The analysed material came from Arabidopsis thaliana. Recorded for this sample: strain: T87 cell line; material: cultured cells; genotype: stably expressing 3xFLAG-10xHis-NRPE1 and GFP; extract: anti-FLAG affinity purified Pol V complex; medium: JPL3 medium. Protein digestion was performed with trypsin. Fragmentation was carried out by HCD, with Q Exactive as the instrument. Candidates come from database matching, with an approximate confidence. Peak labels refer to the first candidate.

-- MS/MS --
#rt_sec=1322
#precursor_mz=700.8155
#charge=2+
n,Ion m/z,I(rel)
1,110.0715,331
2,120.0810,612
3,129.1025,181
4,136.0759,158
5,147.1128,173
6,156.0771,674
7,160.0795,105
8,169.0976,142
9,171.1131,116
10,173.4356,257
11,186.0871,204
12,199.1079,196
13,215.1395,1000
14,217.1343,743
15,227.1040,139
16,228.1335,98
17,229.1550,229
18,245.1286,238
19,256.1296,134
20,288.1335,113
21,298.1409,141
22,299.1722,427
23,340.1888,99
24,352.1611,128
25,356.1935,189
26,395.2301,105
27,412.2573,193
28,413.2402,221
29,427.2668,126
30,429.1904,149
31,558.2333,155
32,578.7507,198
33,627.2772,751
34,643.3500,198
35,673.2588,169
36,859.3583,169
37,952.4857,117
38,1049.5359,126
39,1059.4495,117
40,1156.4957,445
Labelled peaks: 110.0715 H immonium, 120.0810 F immonium, 156.0771 y1+, 169.0976 int(PA), 217.1343 a2+, 245.1286 b2+, 298.1409 int(PAE), 429.1904 y3+, 558.2333 y4+, 578.7507 y10++, 627.2772 y11++, 673.2588 y5+, 859.3583 y7+, 1059.4495 y9+, 1156.4957 y10+
Proposed sequence: FPPAESVDEC(cam)LH
Chance of being right: 0.99
Molecular formula: C61H89N15O21S | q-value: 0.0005